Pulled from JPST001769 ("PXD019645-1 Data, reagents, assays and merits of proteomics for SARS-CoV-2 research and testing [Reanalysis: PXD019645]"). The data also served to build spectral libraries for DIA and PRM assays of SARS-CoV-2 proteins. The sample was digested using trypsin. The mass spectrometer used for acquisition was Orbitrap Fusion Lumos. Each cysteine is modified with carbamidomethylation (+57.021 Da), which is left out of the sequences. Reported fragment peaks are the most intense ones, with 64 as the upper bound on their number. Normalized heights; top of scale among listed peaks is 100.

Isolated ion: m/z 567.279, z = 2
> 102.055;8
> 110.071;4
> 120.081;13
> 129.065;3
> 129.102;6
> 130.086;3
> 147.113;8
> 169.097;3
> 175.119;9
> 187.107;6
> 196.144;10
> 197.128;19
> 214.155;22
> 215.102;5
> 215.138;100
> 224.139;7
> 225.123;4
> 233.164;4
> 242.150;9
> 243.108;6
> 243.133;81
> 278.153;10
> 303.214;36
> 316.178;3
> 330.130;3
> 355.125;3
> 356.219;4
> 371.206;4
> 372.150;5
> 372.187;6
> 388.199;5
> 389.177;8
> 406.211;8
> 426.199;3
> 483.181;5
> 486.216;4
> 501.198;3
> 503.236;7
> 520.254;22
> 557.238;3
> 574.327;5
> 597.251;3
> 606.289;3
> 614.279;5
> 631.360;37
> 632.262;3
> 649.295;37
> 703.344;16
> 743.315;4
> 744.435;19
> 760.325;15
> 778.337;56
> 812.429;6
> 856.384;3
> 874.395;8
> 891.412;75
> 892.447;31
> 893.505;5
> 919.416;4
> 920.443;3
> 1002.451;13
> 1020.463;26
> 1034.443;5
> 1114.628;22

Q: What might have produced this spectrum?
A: LELEENQMK (confidence 0.99)

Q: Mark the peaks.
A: 102.055: imm. E, 129.102: y1-H2O, 130.086: y1-NH3, 147.113: y1, 215.138: a2, 225.123: b2-H2O, 243.108: NQ internal, 243.133: b2, 278.153: y2, 356.219: b3, 372.150: ENQ internal, 388.199: y3-H2O, 406.211: y3, 486.216: LEEN internal, 520.254: y4, 649.295: y5, 760.325: y6-H2O, 778.337: y6, 874.395: y7-NH3, 1002.451: y8-H2O, 1020.463: y8

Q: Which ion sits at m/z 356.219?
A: The peak at m/z 356.219 belongs to b3, i.e. the first 3 residues (LEL), charge 1+.